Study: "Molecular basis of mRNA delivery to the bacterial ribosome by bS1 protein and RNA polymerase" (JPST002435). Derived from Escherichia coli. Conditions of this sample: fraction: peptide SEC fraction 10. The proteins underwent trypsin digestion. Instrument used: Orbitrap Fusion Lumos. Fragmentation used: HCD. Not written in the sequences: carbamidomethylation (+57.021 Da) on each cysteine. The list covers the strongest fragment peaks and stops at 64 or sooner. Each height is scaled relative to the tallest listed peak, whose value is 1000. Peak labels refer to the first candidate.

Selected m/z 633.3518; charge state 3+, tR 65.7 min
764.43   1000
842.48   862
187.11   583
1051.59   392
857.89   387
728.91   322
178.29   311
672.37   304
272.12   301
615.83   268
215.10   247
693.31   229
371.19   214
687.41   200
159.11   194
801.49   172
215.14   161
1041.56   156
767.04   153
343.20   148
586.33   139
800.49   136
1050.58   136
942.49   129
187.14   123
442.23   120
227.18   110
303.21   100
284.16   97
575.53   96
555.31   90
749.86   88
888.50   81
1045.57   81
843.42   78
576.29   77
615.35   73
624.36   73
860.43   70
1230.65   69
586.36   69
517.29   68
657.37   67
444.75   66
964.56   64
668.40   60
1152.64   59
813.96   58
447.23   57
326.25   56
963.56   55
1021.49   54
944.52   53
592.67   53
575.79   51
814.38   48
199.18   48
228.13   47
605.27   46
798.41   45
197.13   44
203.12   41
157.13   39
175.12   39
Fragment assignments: 764.43 (y15^2+); 842.48 (y17^2+); 187.11 (a2); 728.91 (y14^2+); 672.37 (y13^2+); 272.12 (b3); 615.83 (y12^2+); 215.10 (b2); 371.19 (b4); 1041.56 (b11); 343.20 (a4); 586.33 (y5); 442.23 (b5); 227.18 (int II); 303.21 (y2); 555.31 (b6); 1045.57 (y10); 1230.65 (y12); 657.37 (y6); 668.40 (b7); 813.96 (y16^2+); 944.52 (y9); 199.18 (int II-CO); 228.13 (int GVA); 175.12 (y1)
Plausible peptides: {"DVGVAIIGQTSSLAPADKR": 0.99}
Formula: C81H140N24O28 | Theoretical neutral mass: 1897.0269 Da | Precursor error: +3.5 ppm | Intensity explained: 56% | Protein: Thymidine phosphorylase (deoA, Q8XB35) | Protein positions: 148-166 | Species: Escherichia coli | Measured neutral mass: 1897.034 Da